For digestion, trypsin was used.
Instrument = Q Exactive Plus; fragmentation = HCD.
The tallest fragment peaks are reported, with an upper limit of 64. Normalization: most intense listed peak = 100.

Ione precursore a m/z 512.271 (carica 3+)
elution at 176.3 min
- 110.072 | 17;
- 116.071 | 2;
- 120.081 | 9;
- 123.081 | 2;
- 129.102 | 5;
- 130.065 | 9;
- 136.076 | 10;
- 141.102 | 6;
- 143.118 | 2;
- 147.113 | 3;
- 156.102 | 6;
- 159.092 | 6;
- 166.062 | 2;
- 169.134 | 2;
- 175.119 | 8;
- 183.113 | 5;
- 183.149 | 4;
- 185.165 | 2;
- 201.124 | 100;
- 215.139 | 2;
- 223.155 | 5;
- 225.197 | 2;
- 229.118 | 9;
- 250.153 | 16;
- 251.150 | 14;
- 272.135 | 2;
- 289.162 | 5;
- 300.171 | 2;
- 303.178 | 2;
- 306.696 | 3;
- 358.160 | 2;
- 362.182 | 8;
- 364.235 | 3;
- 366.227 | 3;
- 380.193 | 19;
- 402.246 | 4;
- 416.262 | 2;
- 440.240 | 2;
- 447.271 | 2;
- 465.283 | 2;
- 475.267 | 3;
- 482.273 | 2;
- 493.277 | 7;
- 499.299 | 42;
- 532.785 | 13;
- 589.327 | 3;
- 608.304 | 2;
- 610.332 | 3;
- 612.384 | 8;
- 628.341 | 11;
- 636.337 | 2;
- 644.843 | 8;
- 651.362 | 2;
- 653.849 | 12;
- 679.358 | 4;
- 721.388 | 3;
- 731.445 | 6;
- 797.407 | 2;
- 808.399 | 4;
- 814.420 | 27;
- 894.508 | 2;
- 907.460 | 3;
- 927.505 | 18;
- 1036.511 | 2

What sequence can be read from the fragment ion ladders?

The 3+ precursor ion, m/z 512.271, has neutral mass 1533.791 Da.

y ions read from the C-terminal end; the starting point is water plus a proton (19.018):
y1 175.119: +156.101 = R
y2 289.162: +114.043 = N
y3 402.246: +113.084 = L/I
y4 499.299: +97.053 = P
y5 628.341: +129.042 = E
y6 814.420: +186.079 = W
y7 927.505: +113.085 = L/I
Gap from the last y ion to MH+: 607.29 = residues left unassigned

b series | from N-terminus | start H+ (1.007):
b2 229.118: +228.111 = maybe D + L/I, or E + V, or M + P; order not shown
b3 358.160: +129.042 = E
b5 608.304: +250.144 = maybe H + L/I; order not shown
b6 721.388: +113.084 = L/I
b7 907.460: +186.072 = W
b8 1036.511: +129.051 = E

From these steps alone: {228.111}E{250.144}LWEPLNR. Mass does not tell L from I, so L stands for either.

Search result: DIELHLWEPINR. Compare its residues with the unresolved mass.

DI weighs 228.111, for the gap of 228.111.
LH weighs 250.143, for the gap of 250.144.
Its calculated mass is 1533.794 Da, and the precursor gives 1533.791.

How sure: firm, 99%
Ions assigned:
m/z 175.119: y(1)
m/z 289.162: y(2)
m/z 402.246: y(3)
m/z 499.299: y(4)
m/z 250.153: y(4)(2+)
m/z 628.341: y(5)
m/z 814.420: y(6)
m/z 927.505: y(7)
m/z 532.785: y(8)(2+)
m/z 589.327: y(9)(2+)
m/z 653.849: y(10)(2+)
m/z 229.118: b(2)
m/z 358.160: b(3)
m/z 608.304: b(5)
m/z 721.388: b(6)
m/z 907.460: b(7)
m/z 1036.511: b(8)
m/z 272.135: y(2)-NH3
m/z 482.273: y(4)-NH3
m/z 610.332: y(5)-H2O
m/z 644.843: y(10)-H2O(2+)
m/z 201.124: a(2)
m/z 223.155: int(LH-CO)
m/z 251.150: int(LH)
m/z 300.171: int(LW)
m/z 362.182: int(ELH-H2O)
m/z 364.235: int(LHL)
m/z 380.193: int(ELH)
m/z 493.277: int(IELH)
m/z 110.072: imm. H
m/z 159.092: imm. W